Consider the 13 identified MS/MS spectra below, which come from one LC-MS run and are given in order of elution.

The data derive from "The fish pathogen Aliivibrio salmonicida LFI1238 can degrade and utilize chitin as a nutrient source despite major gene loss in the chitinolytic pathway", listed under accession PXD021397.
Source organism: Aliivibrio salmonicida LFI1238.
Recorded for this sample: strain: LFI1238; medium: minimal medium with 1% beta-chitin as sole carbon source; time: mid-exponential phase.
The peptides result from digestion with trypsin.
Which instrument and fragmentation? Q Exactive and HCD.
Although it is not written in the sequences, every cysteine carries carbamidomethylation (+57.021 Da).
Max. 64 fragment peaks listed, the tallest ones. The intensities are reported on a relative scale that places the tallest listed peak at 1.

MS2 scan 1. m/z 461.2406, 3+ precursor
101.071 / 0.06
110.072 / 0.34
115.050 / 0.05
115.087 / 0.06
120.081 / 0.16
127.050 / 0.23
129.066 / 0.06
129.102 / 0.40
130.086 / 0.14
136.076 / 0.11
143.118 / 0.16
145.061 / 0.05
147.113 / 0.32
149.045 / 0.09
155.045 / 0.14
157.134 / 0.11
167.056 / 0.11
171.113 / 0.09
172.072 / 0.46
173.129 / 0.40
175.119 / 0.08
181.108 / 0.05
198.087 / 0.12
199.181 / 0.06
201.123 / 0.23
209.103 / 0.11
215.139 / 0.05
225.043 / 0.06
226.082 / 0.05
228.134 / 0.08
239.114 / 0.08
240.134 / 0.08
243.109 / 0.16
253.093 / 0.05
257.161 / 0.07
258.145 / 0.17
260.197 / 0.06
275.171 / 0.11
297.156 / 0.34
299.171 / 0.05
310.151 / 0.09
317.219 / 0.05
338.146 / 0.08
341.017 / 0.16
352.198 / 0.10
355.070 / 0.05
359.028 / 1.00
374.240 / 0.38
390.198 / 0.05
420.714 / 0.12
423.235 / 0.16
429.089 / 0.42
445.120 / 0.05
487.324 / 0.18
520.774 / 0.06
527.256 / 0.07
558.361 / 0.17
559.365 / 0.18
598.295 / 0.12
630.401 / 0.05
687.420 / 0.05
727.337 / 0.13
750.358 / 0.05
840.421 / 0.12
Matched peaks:
y1	147.113
y2	275.171
y3	390.198
y4	527.256
y5	598.295
y6	727.337
y7	840.421
y7^2	420.714
y9^2	520.774
b2	172.072
b3	243.109
y1-H2O	129.102
y1-NH3	130.086
y2-H2O	257.161
y2-NH3	258.145
b2-NH3	155.045
b3-NH3	226.082
internal EAH	338.146
Q immonium	101.071
H immonium	110.072
Sequence: GNAVSLIEAHDQK - 99%
Modified residues: none
Calculated monoisotopic mass: 1380.6997 Da
Mass error: +0.2 ppm
Backbone bonds with an ion: 10 of 12

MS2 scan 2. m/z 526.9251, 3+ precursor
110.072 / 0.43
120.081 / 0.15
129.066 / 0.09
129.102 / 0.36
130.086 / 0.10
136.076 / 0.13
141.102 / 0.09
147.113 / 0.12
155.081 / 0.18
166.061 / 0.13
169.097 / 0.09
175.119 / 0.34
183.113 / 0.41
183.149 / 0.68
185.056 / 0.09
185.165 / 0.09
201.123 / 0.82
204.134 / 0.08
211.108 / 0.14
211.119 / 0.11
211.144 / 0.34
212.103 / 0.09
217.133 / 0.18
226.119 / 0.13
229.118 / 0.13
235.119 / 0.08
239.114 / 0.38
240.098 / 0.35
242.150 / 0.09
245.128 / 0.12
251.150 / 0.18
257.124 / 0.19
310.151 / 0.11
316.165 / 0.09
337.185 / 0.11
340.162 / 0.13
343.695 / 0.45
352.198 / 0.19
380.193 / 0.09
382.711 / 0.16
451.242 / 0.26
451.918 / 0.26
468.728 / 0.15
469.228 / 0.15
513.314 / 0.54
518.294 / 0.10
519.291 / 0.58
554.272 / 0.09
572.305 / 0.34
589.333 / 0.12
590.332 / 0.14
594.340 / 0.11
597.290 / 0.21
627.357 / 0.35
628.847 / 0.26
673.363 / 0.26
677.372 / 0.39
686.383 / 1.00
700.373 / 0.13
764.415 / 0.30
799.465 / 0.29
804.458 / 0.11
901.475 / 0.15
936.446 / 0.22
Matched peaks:
y1	175.119
y5	597.290
y9	936.446
y9^2	468.728
b3	257.124
b3-H2O	239.114
b3-NH3	240.098
b4-H2O	310.151
b6-H2O	554.272
H immonium	110.072
F immonium	120.081
y9^2 iso1	469.228
Sequence: QAGAPFAPGANPMHGR - 90%
Modified residues: none
Calculated monoisotopic mass: 1577.7521 Da
Mass error: +0.8 ppm
Backbone bonds with an ion: 4 of 15

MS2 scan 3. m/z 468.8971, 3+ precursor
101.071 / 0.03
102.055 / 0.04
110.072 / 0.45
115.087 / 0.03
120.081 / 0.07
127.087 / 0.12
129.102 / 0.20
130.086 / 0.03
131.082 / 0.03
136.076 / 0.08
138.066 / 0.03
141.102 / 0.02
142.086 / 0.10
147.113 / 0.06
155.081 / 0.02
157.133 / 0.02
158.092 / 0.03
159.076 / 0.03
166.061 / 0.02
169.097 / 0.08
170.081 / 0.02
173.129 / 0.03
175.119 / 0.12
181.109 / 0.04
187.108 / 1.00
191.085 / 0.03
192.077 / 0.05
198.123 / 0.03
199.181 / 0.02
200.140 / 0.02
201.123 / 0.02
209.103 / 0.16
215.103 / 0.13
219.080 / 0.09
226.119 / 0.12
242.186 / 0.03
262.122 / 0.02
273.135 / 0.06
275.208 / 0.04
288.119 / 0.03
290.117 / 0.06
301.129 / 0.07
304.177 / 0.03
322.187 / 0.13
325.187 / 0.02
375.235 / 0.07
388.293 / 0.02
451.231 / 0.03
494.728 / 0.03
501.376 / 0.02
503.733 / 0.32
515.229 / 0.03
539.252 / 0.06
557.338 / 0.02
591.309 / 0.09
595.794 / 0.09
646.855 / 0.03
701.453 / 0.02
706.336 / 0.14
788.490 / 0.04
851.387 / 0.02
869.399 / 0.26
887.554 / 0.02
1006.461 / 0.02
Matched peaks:
y1	175.119
y3	375.235
y5	591.309
y6	706.336
y7	869.399
y8	1006.461
y8^2	503.733
y9^2	539.252
y10^2	595.794
b2	215.103
y1-NH3	158.092
y7-H2O	851.387
y8-H2O^2	494.728
a2	187.108
internal TV-CO	173.129
internal AH-CO	181.109
internal TV	201.123
internal AH	209.103
internal HY-CO	273.135
internal HY	301.129
internal LAH	322.187
E immonium	102.055
H immonium	110.072
Y immonium	136.076
Sequence: DVLAHYDSETVR - 99%
Modified residues: none
Calculated monoisotopic mass: 1403.6681 Da
Mass error: +1.0 ppm
Backbone bonds with an ion: 8 of 11
Probably mixed in: M[Oxidation]AAPQVSAEILKK (3+, m/z 467.93): y1 147.113, b2 219.080, y2 275.208, b3 290.117, y3 388.293, y4 501.376, b5 515.229, y6 701.453, y7 788.490, y8 887.554

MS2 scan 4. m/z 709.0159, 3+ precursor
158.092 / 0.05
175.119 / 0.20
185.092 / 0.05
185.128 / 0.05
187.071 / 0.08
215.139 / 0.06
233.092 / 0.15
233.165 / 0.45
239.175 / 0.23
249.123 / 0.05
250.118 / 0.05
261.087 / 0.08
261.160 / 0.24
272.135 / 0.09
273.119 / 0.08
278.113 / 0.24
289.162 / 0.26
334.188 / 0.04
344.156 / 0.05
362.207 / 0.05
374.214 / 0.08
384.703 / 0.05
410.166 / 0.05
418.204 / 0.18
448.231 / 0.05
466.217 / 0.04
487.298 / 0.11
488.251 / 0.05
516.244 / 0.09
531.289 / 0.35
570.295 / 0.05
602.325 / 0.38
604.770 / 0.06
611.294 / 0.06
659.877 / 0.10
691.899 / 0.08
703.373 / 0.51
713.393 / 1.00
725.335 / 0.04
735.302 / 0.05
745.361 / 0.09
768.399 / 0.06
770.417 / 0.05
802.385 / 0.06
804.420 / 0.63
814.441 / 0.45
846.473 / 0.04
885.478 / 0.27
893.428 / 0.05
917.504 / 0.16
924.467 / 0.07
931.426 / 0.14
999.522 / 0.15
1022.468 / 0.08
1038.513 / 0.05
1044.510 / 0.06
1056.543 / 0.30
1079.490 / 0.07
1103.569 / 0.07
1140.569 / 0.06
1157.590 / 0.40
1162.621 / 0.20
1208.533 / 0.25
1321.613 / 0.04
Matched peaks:
y1	175.119
y2	289.162
y3	418.204
y4	531.289
y5	602.325
y6	703.373
y7	804.420
y8	917.504
y10	1103.569
y18^2	924.467
b2	278.113
b5	611.294
b7	725.335
b9	893.428
b10	1022.468
b11	1079.490
b12	1208.533
b12^2	604.770
b13	1321.613
y1-NH3	158.092
y2-NH3	272.135
b2-NH3	261.087
a2	250.118
internal AI	185.128
internal EG	187.071
internal LT	215.139
internal PVH	334.188
internal NPVH	448.231
Sequence: YNPVHGGPAEGELTTAIENR - 99%
Modified residues: none
Calculated monoisotopic mass: 2124.0236 Da
Mass error: +1.1 ppm
Backbone bonds with an ion: 14 of 19
Probably mixed in: LFTGNATPELAQR (2+, m/z 709.38): b2 261.160, b3 362.207, y3 374.214, y4 487.298, y6 713.393, y7 814.441, y8 885.478, y9 999.522, y10 1056.543, y11 1157.590

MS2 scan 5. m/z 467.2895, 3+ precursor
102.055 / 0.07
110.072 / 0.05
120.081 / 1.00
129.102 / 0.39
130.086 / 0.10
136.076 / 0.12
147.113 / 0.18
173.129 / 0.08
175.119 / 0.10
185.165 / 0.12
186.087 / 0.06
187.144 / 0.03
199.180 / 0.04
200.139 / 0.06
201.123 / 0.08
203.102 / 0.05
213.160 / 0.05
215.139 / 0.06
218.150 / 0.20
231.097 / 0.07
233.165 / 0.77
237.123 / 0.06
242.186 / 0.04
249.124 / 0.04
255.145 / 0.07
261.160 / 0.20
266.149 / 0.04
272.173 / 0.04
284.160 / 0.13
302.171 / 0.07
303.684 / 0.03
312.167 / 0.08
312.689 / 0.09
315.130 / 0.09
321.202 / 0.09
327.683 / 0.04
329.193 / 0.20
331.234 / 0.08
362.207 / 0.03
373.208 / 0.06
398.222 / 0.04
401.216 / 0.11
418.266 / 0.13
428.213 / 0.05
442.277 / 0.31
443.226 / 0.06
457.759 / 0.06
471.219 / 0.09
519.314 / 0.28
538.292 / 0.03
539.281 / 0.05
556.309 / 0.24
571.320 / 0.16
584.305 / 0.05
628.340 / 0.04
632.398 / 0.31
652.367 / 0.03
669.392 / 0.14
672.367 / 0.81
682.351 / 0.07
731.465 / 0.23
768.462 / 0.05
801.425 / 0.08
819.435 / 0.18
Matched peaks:
y1	147.113
y2	218.150
y3	331.234
y4	418.266
y5	519.314
y6	632.398
y7	731.465
b2	242.186
b5	556.309
b6	669.392
b7	768.462
y1-H2O	129.102
y1-NH3	130.086
y2-H2O	200.139
y2-NH3	201.123
b5-NH3	539.281
b6-NH3	652.367
internal LTS-H2O	284.160
internal LTS	302.171
internal ANE	315.130
internal TSLA	373.208
internal ANEI	428.213
internal KANE	443.226
E immonium	102.055
Sequence: IKANEIVLTSLAK - 99%
Modified residues: none
Calculated monoisotopic mass: 1398.8446 Da
Mass error: +1.5 ppm
Backbone bonds with an ion: 9 of 12
Probably mixed in: LFTELGPR (2+, m/z 466.76): y1 175.119, b2 261.160, y2 272.173, y3 329.193, b3 362.207, y4 442.277, y5 571.320, y6 672.367, y7 819.435

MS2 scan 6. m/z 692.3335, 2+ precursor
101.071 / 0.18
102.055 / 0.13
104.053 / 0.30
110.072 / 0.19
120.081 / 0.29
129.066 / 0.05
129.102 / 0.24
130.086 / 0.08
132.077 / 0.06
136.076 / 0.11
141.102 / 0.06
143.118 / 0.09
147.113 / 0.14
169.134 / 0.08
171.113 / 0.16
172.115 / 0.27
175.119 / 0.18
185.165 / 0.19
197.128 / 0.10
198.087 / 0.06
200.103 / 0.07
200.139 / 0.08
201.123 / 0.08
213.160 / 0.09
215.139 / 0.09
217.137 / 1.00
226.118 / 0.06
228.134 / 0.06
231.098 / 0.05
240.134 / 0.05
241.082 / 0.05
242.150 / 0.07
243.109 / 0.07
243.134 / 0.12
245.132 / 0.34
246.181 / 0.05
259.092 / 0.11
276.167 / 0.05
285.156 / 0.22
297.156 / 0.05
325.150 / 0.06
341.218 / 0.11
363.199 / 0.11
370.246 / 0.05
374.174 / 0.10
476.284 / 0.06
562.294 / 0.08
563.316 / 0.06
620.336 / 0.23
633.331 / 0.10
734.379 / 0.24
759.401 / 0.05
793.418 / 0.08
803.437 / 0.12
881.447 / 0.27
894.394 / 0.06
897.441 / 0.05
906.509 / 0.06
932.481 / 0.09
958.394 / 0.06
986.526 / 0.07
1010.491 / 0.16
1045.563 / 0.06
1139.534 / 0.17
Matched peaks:
y1	175.119
y2	276.167
y3	363.199
y4	476.284
y5	563.316
y6	620.336
y7	734.379
y8	881.447
y9	1010.491
y10	1139.534
b2	245.132
b3	374.174
a2	217.137
internal SL	201.123
internal LE-CO	215.139
internal EE-CO	231.098
internal EE-H2O	241.082
internal LE	243.134
internal EE	259.092
E immonium	102.055
M immonium	104.053
F immonium	120.081
Sequence: MLEEFNGSLSTR - 99%
Modified residues: none
Calculated monoisotopic mass: 1382.6500 Da
Mass error: +1.8 ppm
Backbone bonds with an ion: 10 of 11

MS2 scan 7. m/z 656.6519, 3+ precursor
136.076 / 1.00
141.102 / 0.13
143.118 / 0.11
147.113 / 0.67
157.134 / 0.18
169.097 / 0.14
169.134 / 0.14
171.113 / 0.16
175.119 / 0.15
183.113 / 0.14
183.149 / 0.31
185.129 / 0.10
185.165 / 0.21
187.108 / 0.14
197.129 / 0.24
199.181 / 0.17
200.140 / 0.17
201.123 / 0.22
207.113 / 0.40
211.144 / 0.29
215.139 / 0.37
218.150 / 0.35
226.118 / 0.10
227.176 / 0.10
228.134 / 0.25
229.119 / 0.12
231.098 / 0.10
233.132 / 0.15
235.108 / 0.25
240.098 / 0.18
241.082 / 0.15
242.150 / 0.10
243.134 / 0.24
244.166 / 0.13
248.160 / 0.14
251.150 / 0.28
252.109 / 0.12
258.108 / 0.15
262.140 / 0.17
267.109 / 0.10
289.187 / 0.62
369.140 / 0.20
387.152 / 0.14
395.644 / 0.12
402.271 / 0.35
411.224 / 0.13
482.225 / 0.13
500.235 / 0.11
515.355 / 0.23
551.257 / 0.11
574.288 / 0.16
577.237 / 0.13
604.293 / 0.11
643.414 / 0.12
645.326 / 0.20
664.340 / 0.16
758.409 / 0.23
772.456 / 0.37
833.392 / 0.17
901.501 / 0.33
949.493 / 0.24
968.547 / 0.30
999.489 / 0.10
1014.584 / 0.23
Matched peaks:
y1	147.113
y2	218.150
y3	289.187
y4	402.271
y5	515.355
y6	643.414
y7	772.456
y8	901.501
y9	1014.584
b2	235.108
b5	577.237
y2-H2O	200.140
y2-NH3	201.123
a2	207.113
internal EEQ-H2O	369.140
internal EEQ	387.152
internal LEEQ	500.235
Y immonium	136.076
Sequence: YANNNM[Oxidation]TELEEQLIAAK - 99%
Modified residues: oxidation on M6
Calculated monoisotopic mass: 1966.9306 Da
Mass error: +1.7 ppm
Backbone bonds with an ion: 11 of 16
Probably mixed in: LGVYHEQTAPLIAYYTK (3+, m/z 656.35): b2 171.113, y2 248.160, y3 411.224, y4 574.288, y5 645.326, y6 758.409, y8 968.547, b9 999.489

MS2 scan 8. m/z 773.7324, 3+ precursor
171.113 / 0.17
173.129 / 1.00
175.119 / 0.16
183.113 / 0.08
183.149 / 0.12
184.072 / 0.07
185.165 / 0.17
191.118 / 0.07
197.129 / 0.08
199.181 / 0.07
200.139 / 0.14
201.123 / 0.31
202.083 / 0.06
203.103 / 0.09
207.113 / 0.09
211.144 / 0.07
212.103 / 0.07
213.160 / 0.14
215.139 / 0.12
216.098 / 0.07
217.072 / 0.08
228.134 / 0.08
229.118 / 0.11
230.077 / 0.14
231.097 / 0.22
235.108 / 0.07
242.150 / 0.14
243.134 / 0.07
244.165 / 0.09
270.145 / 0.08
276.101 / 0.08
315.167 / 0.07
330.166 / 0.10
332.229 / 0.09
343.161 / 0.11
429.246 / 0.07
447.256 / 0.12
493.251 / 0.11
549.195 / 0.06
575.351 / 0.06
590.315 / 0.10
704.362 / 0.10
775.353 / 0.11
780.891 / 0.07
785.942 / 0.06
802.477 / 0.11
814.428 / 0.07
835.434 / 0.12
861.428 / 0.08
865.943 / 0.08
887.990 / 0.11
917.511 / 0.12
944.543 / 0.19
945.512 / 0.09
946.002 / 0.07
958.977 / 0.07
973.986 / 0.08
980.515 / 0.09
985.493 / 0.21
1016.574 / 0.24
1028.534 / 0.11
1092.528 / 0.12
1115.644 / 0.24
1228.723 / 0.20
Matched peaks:
y3	332.229
y4	447.256
y5	575.351
y7	802.477
y8	917.511
y9	1016.574
y10	1115.644
y11	1228.723
y14^2	785.942
y16^2	887.990
b2	201.123
b3	315.167
y4-H2O	429.246
b2-H2O	183.113
a2	173.129
internal LND	343.161
Sequence: SLNDNGFNDILVVDNLKDGKK isolated at M+1 - 90%
Modified residues: none
Calculated monoisotopic mass: 2317.1914 Da
Backbone bonds with an ion: 12 of 20

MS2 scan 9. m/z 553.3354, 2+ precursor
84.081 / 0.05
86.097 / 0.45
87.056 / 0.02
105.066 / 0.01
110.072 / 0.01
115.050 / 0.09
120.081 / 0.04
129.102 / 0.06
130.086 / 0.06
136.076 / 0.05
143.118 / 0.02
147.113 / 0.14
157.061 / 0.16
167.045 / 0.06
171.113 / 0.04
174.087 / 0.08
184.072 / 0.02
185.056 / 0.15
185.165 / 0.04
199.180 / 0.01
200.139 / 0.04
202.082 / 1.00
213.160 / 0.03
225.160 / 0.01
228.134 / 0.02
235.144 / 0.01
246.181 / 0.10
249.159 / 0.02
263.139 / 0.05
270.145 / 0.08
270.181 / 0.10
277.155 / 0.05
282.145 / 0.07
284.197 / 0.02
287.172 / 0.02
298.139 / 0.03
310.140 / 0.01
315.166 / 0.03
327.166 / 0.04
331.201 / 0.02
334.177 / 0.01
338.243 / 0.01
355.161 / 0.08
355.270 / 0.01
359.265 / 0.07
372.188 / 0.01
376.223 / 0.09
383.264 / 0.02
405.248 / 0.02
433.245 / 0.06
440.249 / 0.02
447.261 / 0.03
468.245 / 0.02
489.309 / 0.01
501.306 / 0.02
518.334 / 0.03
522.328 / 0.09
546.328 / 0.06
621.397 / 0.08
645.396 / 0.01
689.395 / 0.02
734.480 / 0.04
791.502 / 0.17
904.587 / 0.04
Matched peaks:
y1	147.113
y2	246.181
y3	359.265
y4	522.328
y5	621.397
y6	734.480
y7	791.502
y8	904.587
b2	202.082
b3	315.166
b4	372.188
y1-H2O	129.102
y1-NH3	130.086
y9-NH3^2	501.306
b2-H2O	184.072
b2-NH3	185.056
b3-NH3	298.139
b4-NH3	355.161
b5-NH3	468.245
a2	174.087
a3	287.172
internal IG-CO	143.118
internal IG	171.113
internal LV-CO	185.165
internal NI-CO	200.139
internal LV	213.160
internal NI	228.134
internal VY-CO	235.144
internal YL-CO	249.159
internal VY	263.139
internal GLV	270.181
internal YL	277.155
internal IGL	284.197
internal LVY	376.223
internal IGLV	383.264
internal GLVY	433.245
internal LVYL	489.309
K-NH3 immonium	84.081
L/I immonium	86.097
N immonium	87.056
Y immonium	136.076
Sequence: SNIGLVYLVK - 99%
Modified residues: none
Calculated monoisotopic mass: 1104.6543 Da
Mass error: +1.8 ppm
Backbone bonds with an ion: 8 of 9

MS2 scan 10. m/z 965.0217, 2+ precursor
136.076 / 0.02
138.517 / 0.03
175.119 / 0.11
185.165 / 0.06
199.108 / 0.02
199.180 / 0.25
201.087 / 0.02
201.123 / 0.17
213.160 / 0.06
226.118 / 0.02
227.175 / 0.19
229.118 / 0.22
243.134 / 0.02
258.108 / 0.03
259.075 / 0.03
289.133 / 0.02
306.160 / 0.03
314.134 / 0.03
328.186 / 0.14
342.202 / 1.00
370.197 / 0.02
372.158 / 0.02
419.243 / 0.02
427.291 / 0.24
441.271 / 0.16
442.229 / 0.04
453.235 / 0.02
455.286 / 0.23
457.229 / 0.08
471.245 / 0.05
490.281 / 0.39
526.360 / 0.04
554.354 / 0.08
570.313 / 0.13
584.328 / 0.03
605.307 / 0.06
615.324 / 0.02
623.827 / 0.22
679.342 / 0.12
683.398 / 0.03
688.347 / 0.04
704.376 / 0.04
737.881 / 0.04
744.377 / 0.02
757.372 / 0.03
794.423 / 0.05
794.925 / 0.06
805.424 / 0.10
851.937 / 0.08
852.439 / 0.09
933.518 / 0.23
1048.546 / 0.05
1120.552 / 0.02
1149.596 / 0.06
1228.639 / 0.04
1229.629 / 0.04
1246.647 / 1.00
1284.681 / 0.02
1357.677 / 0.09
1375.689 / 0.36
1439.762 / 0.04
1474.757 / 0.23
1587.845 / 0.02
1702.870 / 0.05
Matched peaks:
y1	175.119
y2	306.160
y3	419.243
y4	490.281
y5	605.307
y6	704.376
y7	805.424
y8	933.518
y9	1048.546
y10	1149.596
y11	1246.647
y11^2	623.827
y12	1375.689
y12^2	688.347
y13	1474.757
y13^2	737.881
y14	1587.845
y14^2	794.423
y15	1702.870
y15^2	851.937
b2	227.175
b3	342.202
b4	455.286
b5	554.354
b6	683.398
b13	1439.762
y2-NH3	289.133
y11-H2O	1228.639
y11-NH3	1229.629
y12-H2O	1357.677
y12-H2O^2	679.342
a2	199.180
a4	427.291
a5	526.360
internal IV-CO	185.165
internal PT	199.108
internal TV	201.123
internal IV	213.160
internal ID	229.118
internal PTD	314.134
internal DIV	328.186
internal IDIV	441.271
internal PTDK	442.229
internal DIVE	457.229
y14^2 iso1	794.925
y15^2 iso1	852.439
Sequence: LIDIVEPTDKTVDALMR - 99%
Modified residues: none
Calculated monoisotopic mass: 1928.0289 Da
Mass error: -0.0 ppm
Backbone bonds with an ion: 15 of 16

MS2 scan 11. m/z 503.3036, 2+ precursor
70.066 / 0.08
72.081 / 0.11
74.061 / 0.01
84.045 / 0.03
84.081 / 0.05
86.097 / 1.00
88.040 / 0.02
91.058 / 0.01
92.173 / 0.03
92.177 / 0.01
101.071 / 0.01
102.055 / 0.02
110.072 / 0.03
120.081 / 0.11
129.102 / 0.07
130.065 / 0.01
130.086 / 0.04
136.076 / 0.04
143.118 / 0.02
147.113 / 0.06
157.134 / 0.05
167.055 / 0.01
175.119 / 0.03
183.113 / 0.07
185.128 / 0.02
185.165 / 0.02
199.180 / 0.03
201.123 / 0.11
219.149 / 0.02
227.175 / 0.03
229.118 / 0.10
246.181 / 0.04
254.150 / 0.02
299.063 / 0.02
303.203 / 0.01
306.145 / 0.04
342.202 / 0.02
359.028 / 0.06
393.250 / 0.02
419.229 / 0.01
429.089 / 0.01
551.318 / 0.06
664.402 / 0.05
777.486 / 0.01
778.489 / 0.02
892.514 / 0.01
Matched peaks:
y1	147.113
y2	246.181
y3	393.250
y5	551.318
y6	664.402
y7	777.486
y8	892.514
b2	229.118
b3	342.202
y1-H2O	129.102
y1-NH3	130.086
a2	201.123
internal IL-CO	199.180
internal IL	227.175
internal SAF	306.145
internal LSAF	419.229
V immonium	72.081
K-NH3 immonium	84.081
L/I immonium	86.097
D immonium	88.040
F immonium	120.081
Sequence: LDILSAFVK - 99%
Modified residues: none
Calculated monoisotopic mass: 1004.5906 Da
Mass error: +2.0 ppm
Backbone bonds with an ion: 7 of 8

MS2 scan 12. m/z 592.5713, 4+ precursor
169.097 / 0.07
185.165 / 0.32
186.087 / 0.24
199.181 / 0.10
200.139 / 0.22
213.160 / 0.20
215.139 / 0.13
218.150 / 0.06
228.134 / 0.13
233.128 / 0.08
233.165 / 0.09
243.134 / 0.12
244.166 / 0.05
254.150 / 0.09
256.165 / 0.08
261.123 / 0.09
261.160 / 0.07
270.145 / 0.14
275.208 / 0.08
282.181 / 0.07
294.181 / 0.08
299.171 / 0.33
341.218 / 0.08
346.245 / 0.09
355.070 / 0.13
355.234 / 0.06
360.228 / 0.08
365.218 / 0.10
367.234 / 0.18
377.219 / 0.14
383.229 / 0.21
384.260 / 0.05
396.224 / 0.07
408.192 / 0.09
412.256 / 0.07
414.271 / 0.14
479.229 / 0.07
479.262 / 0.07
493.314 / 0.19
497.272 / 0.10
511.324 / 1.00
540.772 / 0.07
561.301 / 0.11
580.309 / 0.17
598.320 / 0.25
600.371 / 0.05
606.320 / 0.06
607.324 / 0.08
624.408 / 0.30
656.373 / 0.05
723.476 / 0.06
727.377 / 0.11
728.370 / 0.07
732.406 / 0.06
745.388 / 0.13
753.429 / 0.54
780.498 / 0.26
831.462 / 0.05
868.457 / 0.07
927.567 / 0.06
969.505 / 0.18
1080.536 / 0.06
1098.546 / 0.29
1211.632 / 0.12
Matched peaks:
y2	275.208
y3	346.245
y4	493.314
y5	656.373
y6	753.429
y6^2	377.219
y7	868.457
y8	969.505
y9	1098.546
y10	1211.632
y10^2	606.320
b3	270.145
b4	383.229
b5	497.272
b6	598.320
b7	745.388
y9-H2O	1080.536
y9-H2O^2	540.772
b4-H2O	365.218
b5-H2O	479.262
b6-H2O	580.309
b7-H2O	727.377
a4	355.234
internal PAI	282.181
internal AIN	299.171
internal NLI	341.218
internal PAIN	396.224
internal PYF	408.192
internal IANL	412.256
internal PYFA	479.229
internal PYFAK	607.324
Sequence: TPAINTFIANLIETDPYFAKK - 99%
Modified residues: none
Calculated monoisotopic mass: 2366.2522 Da
Mass error: +1.6 ppm
Backbone bonds with an ion: 14 of 20

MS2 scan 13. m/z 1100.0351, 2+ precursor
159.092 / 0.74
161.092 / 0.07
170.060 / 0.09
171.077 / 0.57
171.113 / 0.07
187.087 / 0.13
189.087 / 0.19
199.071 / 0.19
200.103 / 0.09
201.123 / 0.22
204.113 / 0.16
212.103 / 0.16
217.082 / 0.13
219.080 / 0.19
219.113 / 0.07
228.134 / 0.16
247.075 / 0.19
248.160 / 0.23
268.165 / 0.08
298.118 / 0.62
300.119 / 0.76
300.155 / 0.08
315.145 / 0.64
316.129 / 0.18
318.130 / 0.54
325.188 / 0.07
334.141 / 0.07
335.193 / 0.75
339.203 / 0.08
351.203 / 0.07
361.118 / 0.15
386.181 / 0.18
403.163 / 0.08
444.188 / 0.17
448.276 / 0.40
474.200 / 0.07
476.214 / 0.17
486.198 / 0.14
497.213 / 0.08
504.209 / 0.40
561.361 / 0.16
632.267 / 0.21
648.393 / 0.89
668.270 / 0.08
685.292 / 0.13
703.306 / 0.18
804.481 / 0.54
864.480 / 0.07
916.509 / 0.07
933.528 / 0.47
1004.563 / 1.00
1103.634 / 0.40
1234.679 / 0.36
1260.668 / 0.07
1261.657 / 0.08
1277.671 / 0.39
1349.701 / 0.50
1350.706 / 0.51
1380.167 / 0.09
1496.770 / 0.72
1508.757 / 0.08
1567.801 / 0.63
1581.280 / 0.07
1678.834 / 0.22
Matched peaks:
y2	248.160
y3	335.193
y4	448.276
y5	561.361
y6	648.393
y8	804.481
y9	933.528
y10	1004.563
y11	1103.634
y12	1234.679
y13	1349.701
y14	1496.770
y15	1567.801
b2	189.087
b3	318.130
b4	504.209
b5	632.267
b6	703.306
y16-NH3	1678.834
b2-H2O	171.077
b3-H2O	300.119
b4-H2O	486.198
b6-H2O	685.292
a2	161.092
a4	476.214
internal VA	171.113
internal SE-H2O	199.071
internal QA	200.103
internal SL	201.123
internal SE	217.082
internal DM-CO	219.080
internal AF	219.113
internal DM	247.075
internal EW-H2O	298.118
internal VAE	300.155
internal WQ	315.145
internal EW	316.129
internal AFD	334.141
internal WQA	386.181
internal SEW	403.163
internal EWQ	444.188
W immonium	159.092
y13 iso1	1350.706
Sequence: TSEWQAFDMVAEGVSLLSTK - 99%
Modified residues: none
Calculated monoisotopic mass: 2198.0565 Da
Mass error: -0.4 ppm
Backbone bonds with an ion: 16 of 19